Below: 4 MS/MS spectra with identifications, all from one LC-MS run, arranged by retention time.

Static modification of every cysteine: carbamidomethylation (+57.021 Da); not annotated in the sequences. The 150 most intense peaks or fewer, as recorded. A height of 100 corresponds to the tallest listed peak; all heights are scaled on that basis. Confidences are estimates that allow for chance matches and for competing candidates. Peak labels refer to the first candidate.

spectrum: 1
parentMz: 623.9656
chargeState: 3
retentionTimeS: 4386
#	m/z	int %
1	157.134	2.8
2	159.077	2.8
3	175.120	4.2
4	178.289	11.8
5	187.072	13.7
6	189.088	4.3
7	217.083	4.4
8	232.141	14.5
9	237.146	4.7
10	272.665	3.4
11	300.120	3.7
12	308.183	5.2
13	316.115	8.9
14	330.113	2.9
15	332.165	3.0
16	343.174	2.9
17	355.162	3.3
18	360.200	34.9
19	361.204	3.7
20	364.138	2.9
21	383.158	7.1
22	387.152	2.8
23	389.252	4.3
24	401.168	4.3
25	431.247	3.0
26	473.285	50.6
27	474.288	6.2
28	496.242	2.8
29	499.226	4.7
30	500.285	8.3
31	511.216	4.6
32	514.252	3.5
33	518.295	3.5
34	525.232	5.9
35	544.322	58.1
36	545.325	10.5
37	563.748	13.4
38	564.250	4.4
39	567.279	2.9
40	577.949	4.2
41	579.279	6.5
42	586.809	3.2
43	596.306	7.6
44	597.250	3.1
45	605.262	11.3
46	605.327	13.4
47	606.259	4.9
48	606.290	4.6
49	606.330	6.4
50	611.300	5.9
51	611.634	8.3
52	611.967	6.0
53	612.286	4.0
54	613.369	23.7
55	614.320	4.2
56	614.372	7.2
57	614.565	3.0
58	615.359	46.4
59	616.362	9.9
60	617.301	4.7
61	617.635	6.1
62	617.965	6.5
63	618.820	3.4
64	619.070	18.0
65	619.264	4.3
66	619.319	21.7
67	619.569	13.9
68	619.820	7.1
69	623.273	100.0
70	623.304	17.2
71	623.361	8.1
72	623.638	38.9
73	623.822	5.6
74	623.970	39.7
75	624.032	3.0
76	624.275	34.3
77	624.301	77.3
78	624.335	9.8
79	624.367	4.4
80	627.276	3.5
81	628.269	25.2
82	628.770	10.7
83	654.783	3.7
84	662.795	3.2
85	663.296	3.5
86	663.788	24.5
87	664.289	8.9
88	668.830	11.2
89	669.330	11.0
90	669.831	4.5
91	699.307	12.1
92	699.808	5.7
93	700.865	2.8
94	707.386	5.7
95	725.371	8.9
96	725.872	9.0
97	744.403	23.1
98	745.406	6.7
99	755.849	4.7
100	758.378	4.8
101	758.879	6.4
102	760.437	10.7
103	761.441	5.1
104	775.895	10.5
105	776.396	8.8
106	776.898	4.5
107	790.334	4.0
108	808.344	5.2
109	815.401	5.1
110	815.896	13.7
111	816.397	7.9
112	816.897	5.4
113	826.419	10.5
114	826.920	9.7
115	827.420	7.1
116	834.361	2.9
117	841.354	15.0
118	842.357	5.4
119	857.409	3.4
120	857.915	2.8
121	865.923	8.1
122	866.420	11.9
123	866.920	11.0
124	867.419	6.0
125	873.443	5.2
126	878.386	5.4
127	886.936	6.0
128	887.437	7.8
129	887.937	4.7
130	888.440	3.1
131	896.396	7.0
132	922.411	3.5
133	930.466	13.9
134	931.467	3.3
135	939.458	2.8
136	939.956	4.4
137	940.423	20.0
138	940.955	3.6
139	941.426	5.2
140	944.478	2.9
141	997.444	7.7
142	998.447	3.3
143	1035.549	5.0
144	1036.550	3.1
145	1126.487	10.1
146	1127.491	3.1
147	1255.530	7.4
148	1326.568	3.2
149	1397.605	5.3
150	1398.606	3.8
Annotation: 159.077 int GE-CO, 175.120 y1, 187.072 int GE, 189.088 a2, 217.083 b2, 232.141 y2, 237.146 y4++, 272.665 y5++, 300.120 b3-H2O, 308.183 y6++, 316.115 int GEE, 343.174 y3-NH3, 360.200 y3, 361.204 y3 M+1, 387.152 int GEEA, 401.168 b4-H2O, 473.285 y4, 474.288 y4 M+1, 514.252 b5-H2O, 544.322 y5, 545.325 y5 M+1, 615.359 y6, 616.362 y6 M+1, 623.970 prec+++, 624.301 prec+++ M+1, 744.403 y7, 745.406 y7 M+1, 841.354 b8, 842.357 b8 M+1, 873.443 y8, 922.411 b9-H2O, 930.466 y9, 931.467 y9 M+1, 940.423 b9, 941.426 b9 M+1, 997.444 b10, 998.447 b10 M+1, 1126.487 b11, 1127.491 b11 M+1, 1255.530 b12, 1326.568 b13, 1397.605 b14, 1398.606 b14 M+1
Best hit: DTTTIIDGVGEEAAIQGR with an aluminium ion in place of three protons (+23.958 Da); the site is not settled
Confidence: 0.90
Protein: Chaperonin GroEL (groEL, P0A6F7) | Organism: Escherichia coli

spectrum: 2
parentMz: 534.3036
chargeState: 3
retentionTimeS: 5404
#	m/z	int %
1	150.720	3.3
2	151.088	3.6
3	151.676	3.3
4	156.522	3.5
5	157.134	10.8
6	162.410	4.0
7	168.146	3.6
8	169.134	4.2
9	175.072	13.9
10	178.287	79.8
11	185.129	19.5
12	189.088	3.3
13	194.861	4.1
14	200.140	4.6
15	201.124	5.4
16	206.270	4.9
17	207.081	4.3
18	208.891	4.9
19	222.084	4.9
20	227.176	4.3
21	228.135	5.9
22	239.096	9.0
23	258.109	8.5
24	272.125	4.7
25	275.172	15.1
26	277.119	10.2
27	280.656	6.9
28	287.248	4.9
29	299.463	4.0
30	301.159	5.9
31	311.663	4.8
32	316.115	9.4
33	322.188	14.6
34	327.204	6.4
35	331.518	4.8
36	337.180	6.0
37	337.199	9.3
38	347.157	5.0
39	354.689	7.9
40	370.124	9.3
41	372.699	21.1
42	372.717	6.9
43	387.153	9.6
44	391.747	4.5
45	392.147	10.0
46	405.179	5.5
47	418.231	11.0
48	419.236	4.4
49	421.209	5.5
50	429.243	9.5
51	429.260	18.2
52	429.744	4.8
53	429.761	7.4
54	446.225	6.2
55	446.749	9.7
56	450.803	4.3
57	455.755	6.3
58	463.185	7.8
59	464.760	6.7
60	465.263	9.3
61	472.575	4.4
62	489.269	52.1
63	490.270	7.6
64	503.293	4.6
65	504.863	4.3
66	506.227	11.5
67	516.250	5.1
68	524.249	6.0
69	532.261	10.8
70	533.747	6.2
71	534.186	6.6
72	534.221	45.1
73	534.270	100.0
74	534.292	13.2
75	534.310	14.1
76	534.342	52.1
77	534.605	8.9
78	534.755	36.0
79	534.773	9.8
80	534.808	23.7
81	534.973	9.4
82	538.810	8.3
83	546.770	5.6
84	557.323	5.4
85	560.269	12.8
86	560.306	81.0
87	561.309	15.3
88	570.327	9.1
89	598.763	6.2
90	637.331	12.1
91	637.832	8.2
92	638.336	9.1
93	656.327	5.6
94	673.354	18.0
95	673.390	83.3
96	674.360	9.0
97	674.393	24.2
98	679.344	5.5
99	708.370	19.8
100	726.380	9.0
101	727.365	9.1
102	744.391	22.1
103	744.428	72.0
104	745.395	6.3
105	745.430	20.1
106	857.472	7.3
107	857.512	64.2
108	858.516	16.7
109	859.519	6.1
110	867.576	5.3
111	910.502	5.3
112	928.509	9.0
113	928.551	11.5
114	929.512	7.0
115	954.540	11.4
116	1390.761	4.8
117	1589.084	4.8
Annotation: 157.134 int LA-CO, 175.072 b2, 185.129 int LA, 189.088 int ST, 200.140 y2-H2O, 201.124 y2-NH3, 228.135 int NL, 258.109 b3-H2O, 272.125 int AE(me)G, 275.172 y3, 280.656 y6++, 327.204 int VNL, 337.199 y7++, 347.157 b4, 372.717 y8++, 418.231 y4, 419.236 y4 M+1, 429.260 y9++, 429.761 y9++ M+1, 446.225 b5, 489.269 y5, 490.270 y5 M+1, 560.269 b6, 560.306 y6, 561.309 y6 M+1, 656.327 b7-NH3, 673.354 b7, 673.390 y7, 674.360 b7 M+1, 674.393 y7 M+1, 726.380 b8-H2O, 727.365 b8-NH3, 744.391 b8, 744.428 y8, 745.395 b8 M+1, 745.430 y8 M+1, 857.472 b9, 857.512 y9, 858.516 y9 M+1, 859.519 y9 M+2, 910.502 b10-H2O, 928.509 b10, 928.551 y10, 929.512 b10 M+1
Best hit: SSTAVNLALALAAE(me)GAK
Confidence: 0.90
Mods: methylation on E14 | Formula: C69H121N19O24 | Monoisotopic mass: 1599.8832 Da | Bonds covered: 12 of 16 | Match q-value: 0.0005 | Protein: Iron-sulfur cluster carrier protein (mrp, P0AF08) | Organism: Escherichia coli

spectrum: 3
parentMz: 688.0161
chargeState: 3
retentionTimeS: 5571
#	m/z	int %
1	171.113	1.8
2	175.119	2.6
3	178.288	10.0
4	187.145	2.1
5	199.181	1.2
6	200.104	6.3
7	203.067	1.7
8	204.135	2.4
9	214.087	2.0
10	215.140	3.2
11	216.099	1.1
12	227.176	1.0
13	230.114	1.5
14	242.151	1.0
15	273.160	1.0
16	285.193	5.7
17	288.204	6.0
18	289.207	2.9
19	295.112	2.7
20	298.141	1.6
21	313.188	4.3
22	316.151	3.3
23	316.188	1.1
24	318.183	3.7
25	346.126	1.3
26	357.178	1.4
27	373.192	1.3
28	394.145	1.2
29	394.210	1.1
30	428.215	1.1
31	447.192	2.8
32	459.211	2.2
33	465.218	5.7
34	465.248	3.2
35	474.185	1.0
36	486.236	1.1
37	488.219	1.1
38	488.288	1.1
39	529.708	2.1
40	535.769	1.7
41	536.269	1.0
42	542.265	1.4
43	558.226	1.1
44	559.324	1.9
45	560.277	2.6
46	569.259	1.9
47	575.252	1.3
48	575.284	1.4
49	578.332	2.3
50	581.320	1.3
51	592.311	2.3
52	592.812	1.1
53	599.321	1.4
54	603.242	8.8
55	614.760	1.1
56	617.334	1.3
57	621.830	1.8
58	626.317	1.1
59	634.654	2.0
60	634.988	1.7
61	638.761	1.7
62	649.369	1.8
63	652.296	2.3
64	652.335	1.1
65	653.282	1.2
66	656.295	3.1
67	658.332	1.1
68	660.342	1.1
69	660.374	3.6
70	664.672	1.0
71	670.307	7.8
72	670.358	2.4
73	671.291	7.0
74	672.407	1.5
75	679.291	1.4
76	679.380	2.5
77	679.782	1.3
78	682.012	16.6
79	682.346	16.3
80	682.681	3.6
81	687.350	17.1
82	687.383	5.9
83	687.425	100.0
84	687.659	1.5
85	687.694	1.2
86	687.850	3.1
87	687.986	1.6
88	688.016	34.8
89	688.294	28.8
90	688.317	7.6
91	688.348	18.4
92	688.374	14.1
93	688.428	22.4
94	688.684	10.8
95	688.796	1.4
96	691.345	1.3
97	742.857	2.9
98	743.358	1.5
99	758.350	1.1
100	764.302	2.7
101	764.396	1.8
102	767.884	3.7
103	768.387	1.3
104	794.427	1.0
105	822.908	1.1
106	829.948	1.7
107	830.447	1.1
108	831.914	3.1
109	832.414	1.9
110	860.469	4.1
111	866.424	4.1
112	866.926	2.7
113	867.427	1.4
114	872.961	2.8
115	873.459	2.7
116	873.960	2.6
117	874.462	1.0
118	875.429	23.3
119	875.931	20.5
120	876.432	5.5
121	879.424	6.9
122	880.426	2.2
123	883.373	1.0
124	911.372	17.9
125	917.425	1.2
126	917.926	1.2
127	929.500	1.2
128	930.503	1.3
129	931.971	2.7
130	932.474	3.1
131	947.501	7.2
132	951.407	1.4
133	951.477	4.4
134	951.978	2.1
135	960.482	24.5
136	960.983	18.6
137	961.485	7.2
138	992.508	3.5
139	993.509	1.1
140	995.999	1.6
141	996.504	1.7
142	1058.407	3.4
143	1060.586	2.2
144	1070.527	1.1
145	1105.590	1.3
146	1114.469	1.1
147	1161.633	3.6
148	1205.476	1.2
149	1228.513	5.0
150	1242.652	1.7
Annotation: 171.113 int GL, 199.181 int LI-CO, 200.104 b3, 204.135 y2, 216.099 int SQ, 227.176 int LI, 242.151 int AGL, 285.193 a4, 313.188 b4, 394.210 y3, 465.248 y4, 535.769 b10++, 536.269 b10++ M+1, 578.332 y5, 592.311 b11++, 592.812 b11++ M+1, 621.830 y11++, 649.369 y6, 682.012 prec-H2O+++, 682.346 prec-H2O+++ M+1, 682.681 prec-H2O+++ M+2, 688.016 prec+++, 688.348 prec+++ M+1, 688.684 prec+++ M+2, 691.345 b7, 742.857 b14++, 743.358 b14++ M+1, 764.396 y7, 767.884 y13++, 768.387 y13++ M+1, 822.908 y14-H2O++, 831.914 y14++, 832.414 y14++ M+1, 866.424 y15-H2O++, 866.926 y15-H2O++ M+1, 867.427 y15-H2O++ M+2, 875.429 y15++, 875.931 y15++ M+1, 876.432 y15++ M+2, 879.424 y8, 880.426 y8 M+1, 931.971 y16++, 932.474 y16++ M+1, 951.477 y17-H2O++, 951.978 y17-H2O++ M+1, 960.482 y17++, 960.983 y17++ M+1, 961.485 y17++ M+2, 992.508 y9, 993.509 y9 M+1, 995.999 y18++, 996.504 y18++ M+1, 1070.527 b10, 1105.590 y10, 1242.652 y11
Best hit: AAGLSQYEHLIDDAIAW(kyn)GK
Confidence: 0.90
Mods: oxidation to kynurenine on W17 | Formula: C92H140N24O30 | Monoisotopic mass: 2061.0167 Da | Bonds covered: 17 of 18 | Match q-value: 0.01 | Protein: Transaldolase A (talA, P0A869) | Organism: Escherichia coli

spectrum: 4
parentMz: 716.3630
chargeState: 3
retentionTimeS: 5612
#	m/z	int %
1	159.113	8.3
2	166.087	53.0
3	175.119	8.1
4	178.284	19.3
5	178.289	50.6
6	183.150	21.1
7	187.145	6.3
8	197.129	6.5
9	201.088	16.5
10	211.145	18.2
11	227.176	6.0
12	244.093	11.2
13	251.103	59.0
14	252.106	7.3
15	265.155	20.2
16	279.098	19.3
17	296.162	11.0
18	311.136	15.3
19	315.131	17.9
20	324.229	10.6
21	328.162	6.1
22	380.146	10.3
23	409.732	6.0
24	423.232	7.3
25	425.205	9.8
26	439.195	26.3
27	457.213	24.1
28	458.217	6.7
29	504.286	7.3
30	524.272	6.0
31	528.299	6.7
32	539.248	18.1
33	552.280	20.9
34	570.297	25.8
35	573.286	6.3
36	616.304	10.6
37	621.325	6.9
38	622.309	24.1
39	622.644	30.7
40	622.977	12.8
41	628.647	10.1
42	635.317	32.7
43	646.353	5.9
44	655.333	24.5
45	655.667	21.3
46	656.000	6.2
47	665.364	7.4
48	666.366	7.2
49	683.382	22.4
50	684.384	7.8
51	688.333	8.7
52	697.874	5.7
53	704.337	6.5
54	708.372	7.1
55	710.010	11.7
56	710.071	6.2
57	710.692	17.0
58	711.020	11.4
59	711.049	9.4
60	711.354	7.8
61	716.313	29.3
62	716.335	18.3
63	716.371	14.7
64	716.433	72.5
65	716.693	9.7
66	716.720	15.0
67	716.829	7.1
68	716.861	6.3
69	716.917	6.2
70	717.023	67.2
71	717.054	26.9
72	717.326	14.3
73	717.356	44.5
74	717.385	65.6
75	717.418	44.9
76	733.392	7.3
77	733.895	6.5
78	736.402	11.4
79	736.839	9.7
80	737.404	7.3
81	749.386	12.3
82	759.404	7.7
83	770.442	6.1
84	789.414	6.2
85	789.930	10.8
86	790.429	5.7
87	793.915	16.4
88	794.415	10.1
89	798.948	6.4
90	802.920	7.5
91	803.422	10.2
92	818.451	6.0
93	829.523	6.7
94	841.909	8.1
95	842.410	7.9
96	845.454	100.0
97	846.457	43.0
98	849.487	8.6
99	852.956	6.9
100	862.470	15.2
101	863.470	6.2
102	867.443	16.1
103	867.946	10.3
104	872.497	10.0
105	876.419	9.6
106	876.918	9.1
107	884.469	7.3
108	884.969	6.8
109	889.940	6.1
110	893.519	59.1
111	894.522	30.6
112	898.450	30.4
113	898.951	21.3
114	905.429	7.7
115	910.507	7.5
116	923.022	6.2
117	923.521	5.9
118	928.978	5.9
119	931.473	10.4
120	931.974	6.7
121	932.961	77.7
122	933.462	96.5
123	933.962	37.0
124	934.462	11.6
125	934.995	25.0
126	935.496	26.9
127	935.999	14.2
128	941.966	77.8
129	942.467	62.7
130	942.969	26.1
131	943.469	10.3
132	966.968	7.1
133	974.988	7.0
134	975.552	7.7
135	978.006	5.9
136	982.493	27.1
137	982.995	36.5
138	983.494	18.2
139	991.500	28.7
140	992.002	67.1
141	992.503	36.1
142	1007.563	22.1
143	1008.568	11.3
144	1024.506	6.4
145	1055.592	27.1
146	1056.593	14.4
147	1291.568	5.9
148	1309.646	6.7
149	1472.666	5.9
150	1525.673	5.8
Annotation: 166.087 y1, 251.103 a2, 252.106 a2 M+1, 265.155 y2, 279.098 b2, 324.229 int PLL, 380.146 b3, 710.692 prec-NH3+++, 711.020 prec-NH3+++ M+1, 711.354 prec-NH3+++ M+2, 736.839 b13++, 841.909 b15++, 842.410 b15++ M+1, 884.469 y16++, 884.969 y16++ M+1, 889.940 b16-NH3++, 898.450 b16++, 898.951 b16++ M+1, 932.961 b17-H2O++, 933.462 b17-H2O++ M+1, 933.962 b17-H2O++ M+2, 934.462 b17-H2O++ M+3, 934.995 y17++, 935.496 y17++ M+1, 935.999 y17++ M+2, 941.966 b17++, 942.467 b17++ M+1, 942.969 b17++ M+2, 943.469 b17++ M+3, 982.493 b18-H2O++, 982.995 b18-NH3++, 983.494 b18-NH3++ M+1, 991.500 b18++, 992.002 b18++ M+1, 992.503 b18++ M+2, 1472.666 b13
Best hit: DYTLDIHDENGKAPLLSVF
Confidence: 0.90
Mods: none | Formula: C97H147N23O32 | Monoisotopic mass: 2146.0582 Da | Bonds covered: 7 of 18 | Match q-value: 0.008 | Protein: Aerobic glycerol-3-phosphate dehydrogenase (glpD, P13035) | Organism: Escherichia coli

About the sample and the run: The specimen is from Escherichia coli. Sample details: fraction: peptide SEC fraction 9. Cleavage enzyme: trypsin. Fragmentation was carried out by HCD, with Orbitrap Fusion Lumos as the instrument.